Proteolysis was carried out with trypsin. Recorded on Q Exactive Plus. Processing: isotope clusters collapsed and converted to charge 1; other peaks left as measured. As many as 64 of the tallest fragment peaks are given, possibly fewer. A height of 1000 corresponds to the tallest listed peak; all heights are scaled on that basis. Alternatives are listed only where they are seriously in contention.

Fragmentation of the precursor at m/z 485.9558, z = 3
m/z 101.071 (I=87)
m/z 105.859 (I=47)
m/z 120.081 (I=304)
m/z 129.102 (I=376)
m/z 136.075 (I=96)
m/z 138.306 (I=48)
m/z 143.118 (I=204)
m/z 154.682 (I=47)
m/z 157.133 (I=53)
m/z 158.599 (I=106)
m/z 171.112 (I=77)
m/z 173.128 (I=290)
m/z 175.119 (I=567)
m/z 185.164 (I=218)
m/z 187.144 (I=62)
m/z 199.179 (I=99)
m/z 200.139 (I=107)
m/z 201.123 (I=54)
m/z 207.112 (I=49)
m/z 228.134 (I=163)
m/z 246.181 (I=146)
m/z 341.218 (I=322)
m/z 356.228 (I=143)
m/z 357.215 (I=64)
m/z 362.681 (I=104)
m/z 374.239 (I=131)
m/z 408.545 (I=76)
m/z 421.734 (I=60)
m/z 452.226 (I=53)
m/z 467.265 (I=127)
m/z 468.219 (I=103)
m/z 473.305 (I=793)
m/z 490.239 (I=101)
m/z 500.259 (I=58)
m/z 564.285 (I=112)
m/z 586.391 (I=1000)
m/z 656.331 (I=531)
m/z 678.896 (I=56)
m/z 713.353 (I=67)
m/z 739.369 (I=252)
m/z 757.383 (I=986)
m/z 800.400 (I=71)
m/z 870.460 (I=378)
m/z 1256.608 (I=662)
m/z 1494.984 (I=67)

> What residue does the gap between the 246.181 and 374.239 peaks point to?
The two peaks differ by 128.058; this matches glutamine (Q), residue mass 128.059.

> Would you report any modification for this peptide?
Modifications to report: none.

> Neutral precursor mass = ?
Multiplying (m/z − 1.00728) by 3 gives a neutral mass of 1454.846 Da.

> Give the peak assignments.
y5 586.39 | b7 757.38 | y4 473.31 | b6 656.33 | b8 870.46 | y1-H2O 129.10 | internal LVQ 341.22 | b7-H2O 739.37 | a2 185.16 | internal VQ 228.13 | y2 246.18 | y3-H2O 356.23 | y3 374.24 | b4-NH3 467.27 | internal VQ-CO 200.14 | Imm-Q 101.07 | y3-NH3 357.22 | y12^2 678.90

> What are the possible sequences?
{"VLRDGDTLLVQVK": "99%"}

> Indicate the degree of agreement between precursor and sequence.
The deviation from the calculated m/z of 485.9558 is -0.1 ppm.

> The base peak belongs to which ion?
m/z 586.391 = y5; the last 5 residues (LVQVK), charge 1+.

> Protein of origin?
Outer membrane protein assembly factor BamA (bamA, P0A942), residues 77 to 89.

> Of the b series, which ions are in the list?
b6, b7 and b8.